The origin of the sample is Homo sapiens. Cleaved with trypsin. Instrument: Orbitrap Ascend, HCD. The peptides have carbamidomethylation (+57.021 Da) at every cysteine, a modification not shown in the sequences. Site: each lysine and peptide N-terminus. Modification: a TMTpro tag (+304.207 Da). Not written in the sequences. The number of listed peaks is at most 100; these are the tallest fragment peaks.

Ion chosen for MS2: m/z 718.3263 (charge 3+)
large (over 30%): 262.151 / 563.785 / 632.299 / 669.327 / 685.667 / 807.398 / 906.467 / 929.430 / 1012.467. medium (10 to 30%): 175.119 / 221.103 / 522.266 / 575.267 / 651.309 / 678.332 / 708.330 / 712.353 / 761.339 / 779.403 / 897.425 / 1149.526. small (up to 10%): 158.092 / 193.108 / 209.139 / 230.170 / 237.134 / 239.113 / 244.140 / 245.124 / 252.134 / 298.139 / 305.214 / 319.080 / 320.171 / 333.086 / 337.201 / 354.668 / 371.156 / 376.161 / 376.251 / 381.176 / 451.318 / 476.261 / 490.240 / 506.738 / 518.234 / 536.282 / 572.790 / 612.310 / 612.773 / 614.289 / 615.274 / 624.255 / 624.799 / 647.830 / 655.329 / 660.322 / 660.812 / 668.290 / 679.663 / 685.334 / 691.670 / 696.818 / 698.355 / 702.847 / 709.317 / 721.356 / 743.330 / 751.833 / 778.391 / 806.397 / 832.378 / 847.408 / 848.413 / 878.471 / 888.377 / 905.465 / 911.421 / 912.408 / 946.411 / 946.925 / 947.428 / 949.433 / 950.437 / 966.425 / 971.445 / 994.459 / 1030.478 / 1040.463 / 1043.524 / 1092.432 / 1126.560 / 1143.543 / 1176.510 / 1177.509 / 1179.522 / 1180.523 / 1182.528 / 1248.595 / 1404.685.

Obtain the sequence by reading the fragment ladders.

The neutral mass of the precursor (m/z 718.3263, 3+) is 2151.957 Da.

Take water plus a proton (19.018) as the start and read the y series from the C-terminus:
y1 175.119: +156.101 = R
y2 262.151: +87.032 = S
y? 632.299: +370.148 = an open gap
y? 761.339: +129.040 = E
y? 832.378: +71.039 = A
y? 929.430: +97.052 = P
Difference between MH+ and the last y ion: 1223.53 = an open gap

Take a proton (1.007) as the start and read the b series from the N-terminus:
b1 376.251: +375.244 = A with the terminal +304.21
b2 536.282: +160.031 = C(+57.02)
b3 651.309: +115.027 = D
b4 708.330: +57.021 = G
b5 807.398: +99.068 = V
b6 906.467: +99.069 = V
b7 1043.524: +137.057 = H

Across the two ladders, b 1043.524 to the complement of y 929.430: 181.02 = T(+79.97)

Combined: ACDGVVHT[+79.9663]PAE[370.148 Da]SR. These steps give only the mass of each gap.

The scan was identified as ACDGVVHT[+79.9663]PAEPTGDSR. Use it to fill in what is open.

Gap 370.148 -> PTGD (370.149)
The peptide's calculated mass is 2151.958 Da.

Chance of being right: 99%
Peak annotations: y1-NH3 = 158.092, y1 = 175.119, internal VH-CO = 209.139, internal VH = 237.134, y2-H2O = 244.140, y2-NH3 = 245.124, y2 = 262.151, internal PAE = 298.139, intact tag = 305.214, internal HT[+79.9663] = 319.080, internal CDG = 333.086, internal PTGD = 371.156, b1 = 376.251, y7(2+) = 381.176, y10-H3PO4(2+) = 506.738, b7(2+) = 522.266, b2 = 536.282, b8-H3PO4(2+) = 563.785, y11-H3PO4(2+) = 575.267, b9-H3PO4(2+) = 612.310, b8(2+) = 612.773, y6-H2O = 614.289, y6-NH3 = 615.274, y11(2+) = 624.255, y12-H3PO4(2+) = 624.799, y6 = 632.299, b10-H3PO4(2+) = 647.830, b3 = 651.309, precursor-H3PO4(3+) = 685.667, b10(2+) = 696.818, y14-H3PO4(2+) = 702.847, b4 = 708.330, b11-H3PO4(2+) = 712.353, y7-H2O = 743.330, y14(2+) = 751.833, y7 = 761.339, a5 = 779.403, b5 = 807.398, y8 = 832.378, a6 = 878.471, b15-H3PO4(2+) = 897.425, b6 = 906.467, y9-H2O = 911.421, y9-NH3 = 912.408, y9 = 929.430, b15(2+) = 946.411, y10-H3PO4 = 1012.467, b7 = 1043.524, y10-H2O = 1092.432, b8-H3PO4 = 1126.560, y11-H3PO4 = 1149.526, y12-H3PO4 = 1248.595, y14-H3PO4 = 1404.685